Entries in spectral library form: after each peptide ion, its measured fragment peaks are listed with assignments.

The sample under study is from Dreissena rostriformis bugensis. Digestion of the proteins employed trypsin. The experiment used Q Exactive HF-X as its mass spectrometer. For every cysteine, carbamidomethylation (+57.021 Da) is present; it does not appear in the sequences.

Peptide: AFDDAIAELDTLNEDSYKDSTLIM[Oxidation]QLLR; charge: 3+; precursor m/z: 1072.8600
120.081; 47 = immonium F
175.119; 36 = y(1)
191.118; 70 = a(2)
219.113; 45 = b(2)
258.110; 17
263.103; 13 = internal FD
270.180; 14
288.135; 15
288.204; 14 = y(2)
298.119; 18
298.176; 48
300.156; 26 = internal DAI
302.099; 58 = internal DDA
316.130; 35 = b(3)-H2O
334.140; 30 = b(3)
373.136; 51
378.129; 27 = internal FDD
397.245; 15
404.147; 13
415.182; 19 = internal DDAI
431.156; 20 = b(4)-H2O
449.167; 56 = b(4)
475.184; 23
486.220; 30
492.208; 28 = a(5)
502.192; 22 = b(5)-H2O
517.233; 18
520.205; 100 = b(5)
529.349; 15 = y(4)
586.320; 47
588.266; 21
591.246; 13
605.295; 19 = a(6)
612.388; 20 = y(5)-CH4SO
633.290; 21 = b(6)
676.387; 23 = y(5)
704.322; 14 = b(7)
735.347; 14
789.468; 20 = y(6)
971.986; 18
1013.458; 14
1026.635; 15 = y(9)-CH4SO
1028.026; 16 = y(17) 2+
1028.516; 14
1046.551; 17 = y(18)-CH4SO 2+
1078.552; 28 = y(18) 2+
1090.635; 26 = y(9)
1104.065; 16 = y(19)-CH4SO 2+
1136.073; 28 = y(19) 2+
1141.666; 19 = y(10)-CH4SO
1160.618; 18
1176.516; 21
1192.614; 30 = y(20) 2+
1205.657; 28 = y(10)
1225.132; 16 = y(21)-CH4SO 2+
1225.624; 33 = y(21)-CH4SO 2+ 13C
1257.132; 26 = y(21) 2+
1260.651; 47 = y(22)-CH4SO 2+
1284.146; 14 = y(22)-NH3 2+
1292.640; 62 = y(22) 2+
1317.690; 18
1333.765; 14 = y(11)
1349.198; 13 = y(23) 2+
1349.682; 30
Confidence: 99%

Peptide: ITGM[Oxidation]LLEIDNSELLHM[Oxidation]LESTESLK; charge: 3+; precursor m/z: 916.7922
120.081; 49
129.102; 48 = y(1)-H2O
136.076; 47
147.113; 56 = y(1)
159.092; 27
169.133; 23
175.119; 24
187.144; 57 = a(2)
197.128; 23 = b(2)-H2O
205.064; 58 = internal GM[Oxidation]
210.025; 25
215.139; 56 = b(2)
226.119; 25
227.175; 29 = internal LL
243.133; 27 = internal LE
254.150; 53 = b(3)-H2O
260.197; 23 = y(2)
272.161; 26 = b(3)
306.112; 54 = internal TGM[Oxidation]
318.149; 54 = internal GM[Oxidation]L
347.229; 41 = y(3)
391.198; 22 = a(4)
410.825; 24
419.194; 100 = b(4)
468.280; 24 = b(5)-CH4SO
504.284; 47 = a(5)
532.278; 56 = b(5)
664.350; 34 = y(6)
698.393; 22
701.351; 28
764.369; 27
787.413; 84
842.433; 25
873.940; 35 = y(15) 2+
899.438; 42
931.442; 49 = y(16) 2+
955.990; 27 = y(17)-CH4SO 2+
987.981; 39 = y(17) 2+
988.493; 60
990.496; 22
1020.505; 55 = y(18)-CH4SO 2+
1043.999; 29 = y(18)-NH3 2+
1052.513; 83 = y(18) 2+
1054.496; 25
1063.520; 28
1077.040; 27
1077.545; 47 = b(19)-H2O 2+
1109.068; 65 = y(19) 2+
1109.546; 56
1126.570; 41 = y(10)-CH4SO
1128.554; 26 = b(20)-NH3 2+
1134.088; 36
1134.569; 22
1165.588; 30 = y(20) 2+
1172.552; 22 = y(10)-H2O
1190.563; 53 = y(10)
1223.569; 23
1241.608; 23
1265.647; 26
1267.597; 23 = y(22) 2+
1303.645; 37 = y(11)
1323.761; 58
1324.734; 40
1352.718; 27
Confidence: 99%